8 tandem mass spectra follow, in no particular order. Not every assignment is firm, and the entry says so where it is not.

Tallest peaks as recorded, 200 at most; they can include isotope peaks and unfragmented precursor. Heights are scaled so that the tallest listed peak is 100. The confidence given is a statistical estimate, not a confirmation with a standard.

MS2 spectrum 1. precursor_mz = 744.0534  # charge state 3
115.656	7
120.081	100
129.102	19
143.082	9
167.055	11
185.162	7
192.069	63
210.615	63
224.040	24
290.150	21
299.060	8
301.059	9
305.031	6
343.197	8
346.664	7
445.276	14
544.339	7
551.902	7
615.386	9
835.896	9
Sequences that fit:
1. AAFAAADVKDADQVNQAVAQVK (60%)
Fragment matches:
120.081  imm. F
129.102  y1-H2O
143.082  b2
290.150  b3
343.197  internal DVK
445.276  y4
544.339  y5
615.386  y6

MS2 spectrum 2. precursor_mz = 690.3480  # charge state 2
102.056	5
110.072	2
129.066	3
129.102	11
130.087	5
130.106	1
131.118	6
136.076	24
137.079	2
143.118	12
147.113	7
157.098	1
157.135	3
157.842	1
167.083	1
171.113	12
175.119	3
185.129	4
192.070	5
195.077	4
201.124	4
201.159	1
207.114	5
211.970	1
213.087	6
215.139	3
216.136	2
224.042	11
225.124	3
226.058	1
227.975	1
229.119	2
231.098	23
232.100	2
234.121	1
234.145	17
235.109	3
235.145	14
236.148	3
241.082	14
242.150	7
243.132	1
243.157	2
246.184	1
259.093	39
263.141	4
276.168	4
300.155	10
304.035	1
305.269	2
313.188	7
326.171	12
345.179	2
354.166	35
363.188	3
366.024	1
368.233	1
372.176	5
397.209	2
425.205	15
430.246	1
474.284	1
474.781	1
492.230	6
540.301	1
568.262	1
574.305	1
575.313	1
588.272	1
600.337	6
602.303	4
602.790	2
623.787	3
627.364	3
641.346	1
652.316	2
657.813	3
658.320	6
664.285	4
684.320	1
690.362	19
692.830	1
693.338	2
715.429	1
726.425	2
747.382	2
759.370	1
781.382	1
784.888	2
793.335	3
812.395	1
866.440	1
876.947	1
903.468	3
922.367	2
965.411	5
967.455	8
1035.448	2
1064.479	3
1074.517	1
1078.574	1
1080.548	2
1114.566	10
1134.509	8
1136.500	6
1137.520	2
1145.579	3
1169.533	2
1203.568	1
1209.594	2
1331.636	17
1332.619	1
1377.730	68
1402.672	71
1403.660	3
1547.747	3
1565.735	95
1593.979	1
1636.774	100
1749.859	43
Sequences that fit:
1. AVELGYM[+15.9949]PQEVK (90%)
Chemical formula: C61H98N14O20S
Intensity explained: 13%
Species: Bacillus subtilis
Fragment matches:
102.056  imm. E
129.102  y1-H2O
130.087  y1-NH3
130.106  y1-H2O isotope
136.076  imm. Y
137.079  imm. Y isotope
143.118  a2
147.113  y1
171.113  b2
246.184  y2
300.155  b3
600.337  y5
747.382  y6
967.455  y8
1080.548  y9
1134.509  b10
1145.579  y10-CH4SO
1209.594  y10

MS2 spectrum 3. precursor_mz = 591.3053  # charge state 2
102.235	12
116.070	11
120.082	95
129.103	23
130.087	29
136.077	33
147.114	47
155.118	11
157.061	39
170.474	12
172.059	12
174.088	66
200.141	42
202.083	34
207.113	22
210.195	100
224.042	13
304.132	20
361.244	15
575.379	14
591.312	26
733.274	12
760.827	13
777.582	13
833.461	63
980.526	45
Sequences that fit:
1. NSFEELTTIK (99%)
Chemical formula: C52H84N12O19
Intensity explained: 52%
Species: Bacillus subtilis
Fragment matches:
120.082  imm. F
129.103  y1-H2O
130.087  y1-NH3
147.114  y1
174.088  a2
202.083  b2
361.244  y3
575.379  y5
833.461  y7
980.526  y8

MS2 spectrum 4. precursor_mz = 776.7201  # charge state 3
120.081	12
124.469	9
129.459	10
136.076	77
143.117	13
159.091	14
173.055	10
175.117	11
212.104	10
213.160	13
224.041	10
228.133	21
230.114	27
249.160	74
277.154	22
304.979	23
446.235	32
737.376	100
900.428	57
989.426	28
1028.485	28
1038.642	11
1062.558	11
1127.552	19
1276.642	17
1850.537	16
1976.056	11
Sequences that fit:
1. QTVC[+71.0371]ENTAAVIVQYPNFFGR (90%)
Species: Bacillus subtilis
Fragment matches:
120.081  imm. F
136.076  imm. Y
175.117  y1
212.104  b2-H2O
213.160  internal VI
228.133  internal VQ
230.114  b2
900.428  y7
989.426  b9
1028.485  y8
1127.552  y9

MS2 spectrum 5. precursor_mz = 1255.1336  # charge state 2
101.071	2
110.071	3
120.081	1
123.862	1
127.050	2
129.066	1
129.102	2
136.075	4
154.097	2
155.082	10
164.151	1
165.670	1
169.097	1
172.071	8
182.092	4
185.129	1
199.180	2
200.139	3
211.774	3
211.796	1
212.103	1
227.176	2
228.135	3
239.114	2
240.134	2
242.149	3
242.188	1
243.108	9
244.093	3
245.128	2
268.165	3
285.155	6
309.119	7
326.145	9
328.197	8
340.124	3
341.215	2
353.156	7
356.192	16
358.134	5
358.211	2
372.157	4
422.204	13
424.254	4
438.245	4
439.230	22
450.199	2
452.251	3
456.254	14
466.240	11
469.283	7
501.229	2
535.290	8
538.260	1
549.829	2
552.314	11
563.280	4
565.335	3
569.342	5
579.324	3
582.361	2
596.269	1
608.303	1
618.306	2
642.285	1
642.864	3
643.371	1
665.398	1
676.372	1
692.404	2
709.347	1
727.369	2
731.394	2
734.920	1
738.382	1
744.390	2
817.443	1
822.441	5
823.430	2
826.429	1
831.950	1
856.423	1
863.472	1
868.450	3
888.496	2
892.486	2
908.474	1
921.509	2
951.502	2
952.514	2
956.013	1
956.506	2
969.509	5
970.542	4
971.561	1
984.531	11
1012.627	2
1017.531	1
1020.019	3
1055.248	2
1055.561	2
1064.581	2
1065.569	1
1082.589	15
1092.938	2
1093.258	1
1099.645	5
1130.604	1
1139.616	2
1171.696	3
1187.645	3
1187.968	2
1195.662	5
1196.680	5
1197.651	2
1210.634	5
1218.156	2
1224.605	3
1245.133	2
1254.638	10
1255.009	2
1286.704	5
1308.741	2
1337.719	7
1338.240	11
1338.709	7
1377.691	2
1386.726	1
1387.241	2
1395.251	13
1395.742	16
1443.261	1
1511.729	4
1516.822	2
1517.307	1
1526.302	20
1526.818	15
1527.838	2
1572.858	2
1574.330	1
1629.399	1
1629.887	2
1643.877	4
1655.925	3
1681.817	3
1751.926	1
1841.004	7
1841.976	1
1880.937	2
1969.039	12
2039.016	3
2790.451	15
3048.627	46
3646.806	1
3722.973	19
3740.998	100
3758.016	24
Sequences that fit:
1. ENNIPFLGIC[+71.0371]LGMQVASIEYAR (90%)
Species: Bacillus subtilis
Fragment matches:
101.071  imm. Q
120.081  imm. F
136.075  imm. Y
244.093  b2
340.124  b3-H2O
358.134  b3
538.260  y4
738.382  y6
908.474  y8
1020.019  y18 2+
1224.605  y11
1511.729  y13
1681.817  y15
2039.016  y18

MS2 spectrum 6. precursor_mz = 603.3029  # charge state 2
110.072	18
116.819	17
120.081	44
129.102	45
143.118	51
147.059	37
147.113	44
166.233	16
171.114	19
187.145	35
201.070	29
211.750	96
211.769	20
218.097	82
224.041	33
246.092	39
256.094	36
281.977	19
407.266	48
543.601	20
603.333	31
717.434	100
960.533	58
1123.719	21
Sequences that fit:
1. AC[+71.0371]DGAPAAAFLK (90%)
Species: Bacillus subtilis
Fragment matches:
120.081  imm. F
129.102  y1-H2O
147.113  y1
218.097  a2
246.092  b2
407.266  y3
717.434  y7
960.533  y10

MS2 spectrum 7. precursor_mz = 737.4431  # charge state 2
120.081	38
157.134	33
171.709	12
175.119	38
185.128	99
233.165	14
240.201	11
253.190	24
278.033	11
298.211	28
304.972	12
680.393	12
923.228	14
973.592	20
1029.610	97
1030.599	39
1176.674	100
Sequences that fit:
1. IAIFGGGTGLSVLLR (90%)
Chemical formula: C68H116N18O18
Intensity explained: 72%
Species: Bacillus subtilis
Fragment matches:
120.081  imm. F
157.134  a2
175.119  y1
185.128  b2
298.211  b3
1029.610  y11
1176.674  y12

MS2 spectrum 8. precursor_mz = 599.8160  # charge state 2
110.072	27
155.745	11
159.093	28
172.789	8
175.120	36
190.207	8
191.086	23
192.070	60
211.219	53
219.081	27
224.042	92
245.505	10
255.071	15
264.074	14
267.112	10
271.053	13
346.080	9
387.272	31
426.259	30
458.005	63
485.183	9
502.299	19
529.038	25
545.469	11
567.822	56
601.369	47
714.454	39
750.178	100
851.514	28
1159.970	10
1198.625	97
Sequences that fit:
1. M[+15.9949]AEHIVDLVR (99%)
Chemical formula: C51H87N15O16S
Intensity explained: 42%
Species: Bacillus subtilis
Fragment matches:
110.072  imm. H
175.120  y1
191.086  a2
219.081  b2
387.272  y3
426.259  y7 2+
485.183  b4
502.299  y4
567.822  prec-CH4SO 2+
714.454  y6
851.514  y7
1198.625  prec

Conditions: Taxonomy: Bacillus subtilis subsp. subtilis str. 168. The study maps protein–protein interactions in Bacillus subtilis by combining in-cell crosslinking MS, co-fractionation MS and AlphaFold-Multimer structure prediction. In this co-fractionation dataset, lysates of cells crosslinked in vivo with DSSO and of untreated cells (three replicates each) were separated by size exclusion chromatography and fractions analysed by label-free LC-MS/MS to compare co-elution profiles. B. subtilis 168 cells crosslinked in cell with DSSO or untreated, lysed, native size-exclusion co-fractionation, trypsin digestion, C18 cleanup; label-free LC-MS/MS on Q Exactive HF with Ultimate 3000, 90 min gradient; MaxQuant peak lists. The protein sample was treated with trypsin for digestion.